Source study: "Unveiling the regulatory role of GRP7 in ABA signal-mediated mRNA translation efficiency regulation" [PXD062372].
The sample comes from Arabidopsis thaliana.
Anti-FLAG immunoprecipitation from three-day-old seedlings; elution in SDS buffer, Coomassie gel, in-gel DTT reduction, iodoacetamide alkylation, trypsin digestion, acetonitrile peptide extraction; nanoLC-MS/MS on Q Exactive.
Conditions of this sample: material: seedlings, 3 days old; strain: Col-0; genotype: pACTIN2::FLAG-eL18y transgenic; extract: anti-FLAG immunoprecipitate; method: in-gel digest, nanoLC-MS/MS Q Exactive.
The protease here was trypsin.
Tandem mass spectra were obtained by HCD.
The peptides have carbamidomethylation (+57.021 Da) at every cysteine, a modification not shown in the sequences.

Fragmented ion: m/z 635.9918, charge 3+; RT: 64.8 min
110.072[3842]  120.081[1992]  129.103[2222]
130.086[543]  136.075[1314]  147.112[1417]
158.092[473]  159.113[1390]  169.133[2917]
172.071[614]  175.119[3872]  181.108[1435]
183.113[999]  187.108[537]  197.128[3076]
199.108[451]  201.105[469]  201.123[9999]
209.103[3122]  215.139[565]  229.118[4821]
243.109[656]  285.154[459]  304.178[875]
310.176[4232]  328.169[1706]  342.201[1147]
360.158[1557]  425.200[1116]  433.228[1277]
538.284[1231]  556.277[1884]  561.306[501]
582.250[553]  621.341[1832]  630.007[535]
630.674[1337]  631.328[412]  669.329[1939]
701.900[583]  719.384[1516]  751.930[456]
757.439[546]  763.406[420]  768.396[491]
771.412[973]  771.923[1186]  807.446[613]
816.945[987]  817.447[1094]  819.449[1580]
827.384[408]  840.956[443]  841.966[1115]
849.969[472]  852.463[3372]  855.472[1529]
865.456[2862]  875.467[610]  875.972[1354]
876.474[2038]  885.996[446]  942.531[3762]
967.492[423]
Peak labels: y1 +K (147.112); y2 +Y (310.176); y3 +D (425.200); y4 +L (538.284); y5 +M (669.329); y6 +V (768.396); y7 +P (865.456); y7^2 (433.228); b2 +DL (229.118); b3 +I (342.201); b8 (827.384); y1-H2O (129.103); y1-NH3 (130.086); a2 (201.123); GNA internal (243.109); IGN internal (285.154); PVM internal (328.169); MLD internal (360.158); PVMLD internal (556.277); immonium Y (136.075)
Match: DLIGNAQDITPVMLDYK - high
Calculated mass: 1904.9554 Da; Intensity explained: 42%; Cleavages seen: 10 of 16; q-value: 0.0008; Observed mass: 1904.954 Da